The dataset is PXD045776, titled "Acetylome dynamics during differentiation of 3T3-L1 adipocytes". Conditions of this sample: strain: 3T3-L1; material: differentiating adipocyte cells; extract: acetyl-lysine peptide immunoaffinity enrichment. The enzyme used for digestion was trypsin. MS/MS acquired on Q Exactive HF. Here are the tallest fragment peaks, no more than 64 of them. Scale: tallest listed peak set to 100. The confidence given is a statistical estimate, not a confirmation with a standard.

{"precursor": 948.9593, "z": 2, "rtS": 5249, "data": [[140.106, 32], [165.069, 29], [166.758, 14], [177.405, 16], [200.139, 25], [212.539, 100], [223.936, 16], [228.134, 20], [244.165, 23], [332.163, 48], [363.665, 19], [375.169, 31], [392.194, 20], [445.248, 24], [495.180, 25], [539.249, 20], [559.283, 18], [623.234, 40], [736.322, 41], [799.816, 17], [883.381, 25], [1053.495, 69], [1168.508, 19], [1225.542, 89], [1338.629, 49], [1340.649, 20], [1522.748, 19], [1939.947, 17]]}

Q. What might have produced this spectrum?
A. {"NIM[+15.9949]K[+56.0262]LGDGLFLQC[+57.0215]C[+57.0215]R": "90%"}

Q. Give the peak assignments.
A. 1225.542 is y10, 1053.495 is y8, 1338.629 is y11, 332.163 is M[+15.9949]K[+56.0262] internal, 736.322 is y5, 623.234 is y4, 375.169 is b3, 200.139 is a2, 495.180 is y3, 445.248 is IM[+15.9949]K[+56.0262] internal, 228.134 is b2, 1522.748 is y12

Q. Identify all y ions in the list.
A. y3, y4, y5, y8, y10, y11 and y12.

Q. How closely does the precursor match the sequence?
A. Calculation gives m/z 948.9601, hence an error of -0.8 ppm.

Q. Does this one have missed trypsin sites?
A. There are none.

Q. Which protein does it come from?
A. Isocitrate dehydrogenase [NAD] subunit gamma 1, mitochondrial (Idh3g, P70404), residues 223 to 237.